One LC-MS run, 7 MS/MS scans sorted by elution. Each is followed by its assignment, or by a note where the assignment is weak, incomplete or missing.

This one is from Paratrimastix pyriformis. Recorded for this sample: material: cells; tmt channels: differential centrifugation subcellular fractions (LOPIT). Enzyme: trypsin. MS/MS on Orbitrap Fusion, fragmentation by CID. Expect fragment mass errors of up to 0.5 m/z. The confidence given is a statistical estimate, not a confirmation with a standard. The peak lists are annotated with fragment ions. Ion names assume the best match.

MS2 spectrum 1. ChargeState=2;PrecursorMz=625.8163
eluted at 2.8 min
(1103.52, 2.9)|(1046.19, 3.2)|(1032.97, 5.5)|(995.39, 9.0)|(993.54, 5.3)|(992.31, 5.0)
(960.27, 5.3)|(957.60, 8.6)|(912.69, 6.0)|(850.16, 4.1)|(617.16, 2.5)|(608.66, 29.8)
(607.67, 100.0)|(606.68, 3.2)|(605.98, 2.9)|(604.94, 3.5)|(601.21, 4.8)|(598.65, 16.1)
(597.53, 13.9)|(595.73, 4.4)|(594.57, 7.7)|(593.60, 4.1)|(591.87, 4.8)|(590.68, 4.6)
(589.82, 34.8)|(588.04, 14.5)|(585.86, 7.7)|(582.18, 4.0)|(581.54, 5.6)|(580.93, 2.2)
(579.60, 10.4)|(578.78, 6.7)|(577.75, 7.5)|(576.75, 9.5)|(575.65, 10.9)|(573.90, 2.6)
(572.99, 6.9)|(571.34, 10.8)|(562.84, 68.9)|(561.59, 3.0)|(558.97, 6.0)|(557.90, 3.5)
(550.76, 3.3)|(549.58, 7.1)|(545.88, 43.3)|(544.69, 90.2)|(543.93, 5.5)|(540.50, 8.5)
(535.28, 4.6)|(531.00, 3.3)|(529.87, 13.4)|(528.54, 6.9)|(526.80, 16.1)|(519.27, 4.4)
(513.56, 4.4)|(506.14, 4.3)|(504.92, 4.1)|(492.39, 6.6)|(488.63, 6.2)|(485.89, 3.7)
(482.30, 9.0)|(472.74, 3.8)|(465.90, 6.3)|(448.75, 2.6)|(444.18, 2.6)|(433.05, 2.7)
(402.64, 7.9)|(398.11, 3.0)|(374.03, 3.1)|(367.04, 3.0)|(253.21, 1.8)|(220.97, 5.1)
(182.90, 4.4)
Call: not identified
Neutral mass: 1249.618 Da

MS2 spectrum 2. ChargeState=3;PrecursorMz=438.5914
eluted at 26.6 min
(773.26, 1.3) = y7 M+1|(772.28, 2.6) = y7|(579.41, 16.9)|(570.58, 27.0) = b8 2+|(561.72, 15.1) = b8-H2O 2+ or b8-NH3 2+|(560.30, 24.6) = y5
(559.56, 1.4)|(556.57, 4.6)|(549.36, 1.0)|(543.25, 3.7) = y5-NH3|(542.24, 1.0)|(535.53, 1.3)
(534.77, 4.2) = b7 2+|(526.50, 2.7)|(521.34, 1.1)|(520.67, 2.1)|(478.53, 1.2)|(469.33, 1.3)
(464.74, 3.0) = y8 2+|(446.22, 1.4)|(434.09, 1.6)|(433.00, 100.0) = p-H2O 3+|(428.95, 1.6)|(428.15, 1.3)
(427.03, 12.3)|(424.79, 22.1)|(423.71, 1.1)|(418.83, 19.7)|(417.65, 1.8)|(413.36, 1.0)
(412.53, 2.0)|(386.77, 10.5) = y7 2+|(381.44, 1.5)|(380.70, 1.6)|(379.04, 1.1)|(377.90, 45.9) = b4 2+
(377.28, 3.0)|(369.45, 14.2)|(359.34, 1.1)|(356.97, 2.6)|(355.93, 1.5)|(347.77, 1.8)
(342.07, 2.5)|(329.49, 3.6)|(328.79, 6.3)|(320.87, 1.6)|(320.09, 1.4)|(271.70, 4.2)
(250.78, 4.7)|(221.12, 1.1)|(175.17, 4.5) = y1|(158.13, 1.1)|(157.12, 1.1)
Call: [TMT6plex]-RRPDNSLAR (good)
Monoisotopic mass: 1312.7527 Da | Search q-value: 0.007 | From protein: UDP-glucuronic acid decarboxylase 1 (PAPYR_10609, A0ABQ8U5L2) | Protein's organism: Paratrimastix pyriformis | Neutral mass: 1312.752 Da

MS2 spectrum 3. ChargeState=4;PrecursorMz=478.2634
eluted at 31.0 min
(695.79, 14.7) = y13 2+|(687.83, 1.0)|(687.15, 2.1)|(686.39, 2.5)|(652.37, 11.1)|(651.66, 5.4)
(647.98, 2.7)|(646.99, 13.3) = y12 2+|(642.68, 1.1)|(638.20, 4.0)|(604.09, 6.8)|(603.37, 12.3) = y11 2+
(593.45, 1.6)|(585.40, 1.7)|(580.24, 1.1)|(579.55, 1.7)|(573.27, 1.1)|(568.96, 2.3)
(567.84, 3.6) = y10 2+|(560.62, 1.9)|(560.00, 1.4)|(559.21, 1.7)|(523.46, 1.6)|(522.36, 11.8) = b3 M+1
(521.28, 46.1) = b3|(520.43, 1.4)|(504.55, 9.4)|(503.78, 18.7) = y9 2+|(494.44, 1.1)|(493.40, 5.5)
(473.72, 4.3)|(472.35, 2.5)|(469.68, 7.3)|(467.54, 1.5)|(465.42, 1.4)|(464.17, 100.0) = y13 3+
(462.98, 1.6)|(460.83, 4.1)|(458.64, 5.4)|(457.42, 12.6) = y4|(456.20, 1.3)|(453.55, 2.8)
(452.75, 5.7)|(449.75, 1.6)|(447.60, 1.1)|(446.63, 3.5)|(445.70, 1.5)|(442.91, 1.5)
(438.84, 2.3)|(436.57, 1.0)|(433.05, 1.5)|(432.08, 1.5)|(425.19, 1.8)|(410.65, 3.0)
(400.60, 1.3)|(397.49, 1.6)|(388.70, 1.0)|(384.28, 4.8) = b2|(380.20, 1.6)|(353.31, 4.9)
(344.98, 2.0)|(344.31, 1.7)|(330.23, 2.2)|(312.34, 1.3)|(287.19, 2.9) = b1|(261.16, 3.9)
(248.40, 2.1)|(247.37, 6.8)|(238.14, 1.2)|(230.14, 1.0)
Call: [TMT6plex]-GPHPSAQPARPQPQGR (good)
Monoisotopic mass: 1909.0234 Da | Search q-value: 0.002 | From protein: Uncharacterized protein (PAPYR_2433, A0ABQ8USR6) | Protein's organism: Paratrimastix pyriformis | Neutral mass: 1909.024 Da

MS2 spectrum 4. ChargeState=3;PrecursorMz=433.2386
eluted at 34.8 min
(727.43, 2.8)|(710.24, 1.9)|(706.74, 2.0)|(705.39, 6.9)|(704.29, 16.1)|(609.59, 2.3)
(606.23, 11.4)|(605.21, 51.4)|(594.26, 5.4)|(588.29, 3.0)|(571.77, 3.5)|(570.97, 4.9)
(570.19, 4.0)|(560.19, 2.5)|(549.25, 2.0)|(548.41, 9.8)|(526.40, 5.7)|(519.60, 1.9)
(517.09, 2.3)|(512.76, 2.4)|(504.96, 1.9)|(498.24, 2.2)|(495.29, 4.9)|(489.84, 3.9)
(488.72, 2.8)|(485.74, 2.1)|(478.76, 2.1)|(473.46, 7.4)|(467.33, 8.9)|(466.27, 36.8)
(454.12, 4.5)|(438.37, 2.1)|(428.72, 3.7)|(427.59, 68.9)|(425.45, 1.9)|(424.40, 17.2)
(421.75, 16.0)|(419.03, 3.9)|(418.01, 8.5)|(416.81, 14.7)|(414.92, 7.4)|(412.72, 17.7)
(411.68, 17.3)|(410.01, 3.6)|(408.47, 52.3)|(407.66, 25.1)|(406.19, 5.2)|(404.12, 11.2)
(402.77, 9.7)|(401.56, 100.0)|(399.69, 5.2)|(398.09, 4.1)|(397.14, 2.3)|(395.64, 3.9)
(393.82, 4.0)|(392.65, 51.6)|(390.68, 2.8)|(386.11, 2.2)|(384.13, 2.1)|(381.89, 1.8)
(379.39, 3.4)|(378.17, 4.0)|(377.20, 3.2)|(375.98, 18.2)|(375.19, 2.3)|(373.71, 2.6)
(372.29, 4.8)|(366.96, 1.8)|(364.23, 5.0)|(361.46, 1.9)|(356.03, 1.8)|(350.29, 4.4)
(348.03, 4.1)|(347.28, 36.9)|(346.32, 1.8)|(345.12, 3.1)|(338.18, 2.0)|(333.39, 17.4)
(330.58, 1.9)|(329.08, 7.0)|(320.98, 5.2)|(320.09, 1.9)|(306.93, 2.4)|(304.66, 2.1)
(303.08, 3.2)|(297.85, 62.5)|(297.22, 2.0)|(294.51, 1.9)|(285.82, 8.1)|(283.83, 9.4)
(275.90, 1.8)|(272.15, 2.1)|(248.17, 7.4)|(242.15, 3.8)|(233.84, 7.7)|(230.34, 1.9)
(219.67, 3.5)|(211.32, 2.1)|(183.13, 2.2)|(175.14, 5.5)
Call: none found
Neutral mass: 1296.694 Da

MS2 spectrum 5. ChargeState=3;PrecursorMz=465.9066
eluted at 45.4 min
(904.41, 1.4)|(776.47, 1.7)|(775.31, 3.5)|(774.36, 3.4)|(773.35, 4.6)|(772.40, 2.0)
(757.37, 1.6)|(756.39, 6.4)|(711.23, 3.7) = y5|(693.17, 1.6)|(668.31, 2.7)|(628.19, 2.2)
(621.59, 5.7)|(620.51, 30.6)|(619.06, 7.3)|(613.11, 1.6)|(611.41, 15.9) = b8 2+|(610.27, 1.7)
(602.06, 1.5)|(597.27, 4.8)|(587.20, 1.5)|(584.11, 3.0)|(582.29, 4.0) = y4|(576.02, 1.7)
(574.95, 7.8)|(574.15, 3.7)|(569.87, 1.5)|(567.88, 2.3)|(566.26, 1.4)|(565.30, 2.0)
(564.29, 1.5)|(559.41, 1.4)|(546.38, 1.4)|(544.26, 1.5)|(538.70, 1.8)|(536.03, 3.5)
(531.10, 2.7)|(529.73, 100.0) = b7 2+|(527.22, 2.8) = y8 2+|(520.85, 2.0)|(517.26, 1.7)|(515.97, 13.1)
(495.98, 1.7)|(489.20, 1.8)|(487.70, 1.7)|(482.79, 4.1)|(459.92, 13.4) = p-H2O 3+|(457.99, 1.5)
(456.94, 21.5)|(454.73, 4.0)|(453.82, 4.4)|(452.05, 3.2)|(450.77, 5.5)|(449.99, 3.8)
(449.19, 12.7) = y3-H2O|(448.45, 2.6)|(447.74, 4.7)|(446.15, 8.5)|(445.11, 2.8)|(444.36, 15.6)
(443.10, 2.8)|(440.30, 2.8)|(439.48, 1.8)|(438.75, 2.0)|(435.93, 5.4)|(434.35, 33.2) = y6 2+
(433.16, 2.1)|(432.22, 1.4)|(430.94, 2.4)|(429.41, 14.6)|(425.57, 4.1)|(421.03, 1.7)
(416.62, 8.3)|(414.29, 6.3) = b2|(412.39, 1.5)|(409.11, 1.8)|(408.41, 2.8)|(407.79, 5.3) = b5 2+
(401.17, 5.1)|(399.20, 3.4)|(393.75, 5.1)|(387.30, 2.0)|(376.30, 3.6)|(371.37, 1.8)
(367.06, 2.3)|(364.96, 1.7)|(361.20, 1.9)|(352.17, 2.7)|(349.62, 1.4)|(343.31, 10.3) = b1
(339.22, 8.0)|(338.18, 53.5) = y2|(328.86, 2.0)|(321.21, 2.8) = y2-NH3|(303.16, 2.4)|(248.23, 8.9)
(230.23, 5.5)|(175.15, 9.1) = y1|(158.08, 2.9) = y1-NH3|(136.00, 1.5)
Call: [TMT6plex]-IADREDEYR (good)
Monoisotopic mass: 1394.6993 Da | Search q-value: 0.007 | From protein: Smad nuclear-interacting protein 1 (PAPYR_8050, A0ABQ8UBJ4) | Protein's organism: Paratrimastix pyriformis | Neutral mass: 1394.698 Da

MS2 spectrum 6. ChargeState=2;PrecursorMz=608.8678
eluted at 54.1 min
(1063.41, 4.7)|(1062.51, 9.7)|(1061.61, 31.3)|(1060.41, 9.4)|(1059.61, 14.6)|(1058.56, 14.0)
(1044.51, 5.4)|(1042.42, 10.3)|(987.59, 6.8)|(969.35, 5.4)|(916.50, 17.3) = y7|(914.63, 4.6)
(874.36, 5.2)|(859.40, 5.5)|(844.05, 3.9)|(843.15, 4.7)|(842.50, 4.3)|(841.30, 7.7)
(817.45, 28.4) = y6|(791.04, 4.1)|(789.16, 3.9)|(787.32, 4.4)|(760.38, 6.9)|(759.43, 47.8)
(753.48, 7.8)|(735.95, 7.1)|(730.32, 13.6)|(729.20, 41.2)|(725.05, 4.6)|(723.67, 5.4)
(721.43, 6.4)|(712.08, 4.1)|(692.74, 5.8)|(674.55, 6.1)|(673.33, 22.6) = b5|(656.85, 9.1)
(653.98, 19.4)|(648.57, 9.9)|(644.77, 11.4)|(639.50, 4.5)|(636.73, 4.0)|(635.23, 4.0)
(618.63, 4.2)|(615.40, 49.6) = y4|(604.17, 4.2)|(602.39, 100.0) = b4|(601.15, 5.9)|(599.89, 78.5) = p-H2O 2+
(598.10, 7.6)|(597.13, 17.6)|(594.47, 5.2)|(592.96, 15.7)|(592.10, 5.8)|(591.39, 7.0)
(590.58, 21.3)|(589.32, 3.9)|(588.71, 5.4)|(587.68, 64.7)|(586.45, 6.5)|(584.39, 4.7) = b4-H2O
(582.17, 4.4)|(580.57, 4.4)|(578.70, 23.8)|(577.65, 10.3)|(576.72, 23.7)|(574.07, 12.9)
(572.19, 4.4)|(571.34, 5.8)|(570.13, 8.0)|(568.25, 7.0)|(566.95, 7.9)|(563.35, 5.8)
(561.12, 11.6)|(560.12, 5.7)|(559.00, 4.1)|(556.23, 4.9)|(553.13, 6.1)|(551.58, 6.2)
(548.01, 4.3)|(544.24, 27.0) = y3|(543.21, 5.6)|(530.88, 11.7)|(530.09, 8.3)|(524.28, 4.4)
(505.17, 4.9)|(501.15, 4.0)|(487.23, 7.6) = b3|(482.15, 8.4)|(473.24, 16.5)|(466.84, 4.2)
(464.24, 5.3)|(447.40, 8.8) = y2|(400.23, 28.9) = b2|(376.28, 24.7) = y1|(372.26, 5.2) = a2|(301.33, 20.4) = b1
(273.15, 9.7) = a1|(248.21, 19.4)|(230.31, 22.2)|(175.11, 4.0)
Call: [TMT6plex]-AVSDAPAK[TMT6plex] (good)
Monoisotopic mass: 1215.7229 Da | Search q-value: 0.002 | From protein: DNA-directed RNA polymerase subunit (PAPYR_4329, A0ABQ8UK52) | Protein's organism: Paratrimastix pyriformis | Neutral mass: 1215.721 Da

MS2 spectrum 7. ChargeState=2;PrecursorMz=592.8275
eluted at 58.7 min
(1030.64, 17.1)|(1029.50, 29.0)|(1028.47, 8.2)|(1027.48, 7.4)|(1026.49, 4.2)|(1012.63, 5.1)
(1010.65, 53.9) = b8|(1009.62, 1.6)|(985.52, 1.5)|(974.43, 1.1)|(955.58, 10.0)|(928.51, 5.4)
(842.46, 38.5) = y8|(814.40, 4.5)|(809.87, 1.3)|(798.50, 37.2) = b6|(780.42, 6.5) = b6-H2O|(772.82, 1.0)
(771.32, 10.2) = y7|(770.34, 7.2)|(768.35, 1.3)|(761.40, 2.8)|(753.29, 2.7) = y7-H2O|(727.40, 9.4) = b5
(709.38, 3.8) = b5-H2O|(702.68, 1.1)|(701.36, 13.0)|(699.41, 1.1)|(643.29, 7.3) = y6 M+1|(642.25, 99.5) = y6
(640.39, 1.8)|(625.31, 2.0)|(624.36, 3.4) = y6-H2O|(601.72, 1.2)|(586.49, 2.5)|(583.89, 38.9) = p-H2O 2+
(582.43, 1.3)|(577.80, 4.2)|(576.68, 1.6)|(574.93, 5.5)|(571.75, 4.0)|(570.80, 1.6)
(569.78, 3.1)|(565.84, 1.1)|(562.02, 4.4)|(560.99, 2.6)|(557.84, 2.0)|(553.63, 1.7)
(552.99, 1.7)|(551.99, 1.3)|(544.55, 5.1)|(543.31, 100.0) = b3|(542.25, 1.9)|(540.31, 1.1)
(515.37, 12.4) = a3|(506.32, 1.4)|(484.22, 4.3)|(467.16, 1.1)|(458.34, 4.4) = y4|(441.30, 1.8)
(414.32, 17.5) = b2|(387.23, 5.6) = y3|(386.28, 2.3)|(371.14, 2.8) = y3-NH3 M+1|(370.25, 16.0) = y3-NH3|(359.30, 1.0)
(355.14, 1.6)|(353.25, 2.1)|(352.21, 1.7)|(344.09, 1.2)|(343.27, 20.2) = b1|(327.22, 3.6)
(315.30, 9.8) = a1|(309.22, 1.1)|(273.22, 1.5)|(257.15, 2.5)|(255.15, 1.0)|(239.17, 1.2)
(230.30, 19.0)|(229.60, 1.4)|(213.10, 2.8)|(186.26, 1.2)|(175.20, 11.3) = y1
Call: [TMT6plex]-LAEPSAPDR (good)
Monoisotopic mass: 1183.6400 Da | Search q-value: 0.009 | From protein: Serine/arginine repetitive matrix protein 2 (PAPYR_6153, A0ABQ8UJS0) | Protein's organism: Paratrimastix pyriformis | Neutral mass: 1183.640 Da